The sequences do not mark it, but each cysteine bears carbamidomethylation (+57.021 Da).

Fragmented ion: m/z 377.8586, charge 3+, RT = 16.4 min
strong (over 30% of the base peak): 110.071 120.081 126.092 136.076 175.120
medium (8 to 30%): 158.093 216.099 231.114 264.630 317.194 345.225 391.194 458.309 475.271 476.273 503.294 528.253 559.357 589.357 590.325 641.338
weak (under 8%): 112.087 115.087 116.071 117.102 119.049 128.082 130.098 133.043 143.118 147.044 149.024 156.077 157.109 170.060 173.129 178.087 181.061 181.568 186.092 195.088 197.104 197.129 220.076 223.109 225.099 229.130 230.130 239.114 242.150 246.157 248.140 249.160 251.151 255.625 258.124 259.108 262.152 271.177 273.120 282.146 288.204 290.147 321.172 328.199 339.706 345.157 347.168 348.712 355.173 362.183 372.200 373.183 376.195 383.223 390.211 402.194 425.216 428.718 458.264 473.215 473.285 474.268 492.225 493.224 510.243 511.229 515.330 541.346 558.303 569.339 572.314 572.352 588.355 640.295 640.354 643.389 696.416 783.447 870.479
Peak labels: y1 at 175.120, y2 at 290.147, y3 at 391.194, y4 at 528.253, y4(2+) at 264.630, y5 at 641.338, y5(2+) at 321.172, y7(2+) at 428.718, y1-H2O at 157.109, y1-NH3 at 158.093, y2-NH3 at 273.120, y3-H2O at 373.183, y4-H2O at 510.243, y4-NH3 at 511.229, y4-H2O(2+) at 255.625, y6-H2O(2+) at 376.195, b2-H2O at 258.124, b2-NH3 at 259.108, b3-H2O at 345.157, b4-H2O at 473.215, b6-H2O(2+) at 362.183, a2 at 248.140, imm. H at 110.071, imm. R-NH3 at 112.087, imm. F at 120.081
Proposed peptide: QFSQLHTDR
Match confidence: 99%
Mods: none | Mass error: +6.3 ppm | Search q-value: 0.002 | Protein: Nucleolar GTP-binding protein 2 (NOG2, P53742) | Location: 305-313 | Protein's organism: Saccharomyces cerevisiae | Neutral mass: 1130.554 Da

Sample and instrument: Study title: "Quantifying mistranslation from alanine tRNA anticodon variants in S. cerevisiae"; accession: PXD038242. organism=Saccharomyces cerevisiae. Digest: trypsin. These are HCD spectra acquired on Orbitrap Eclipse.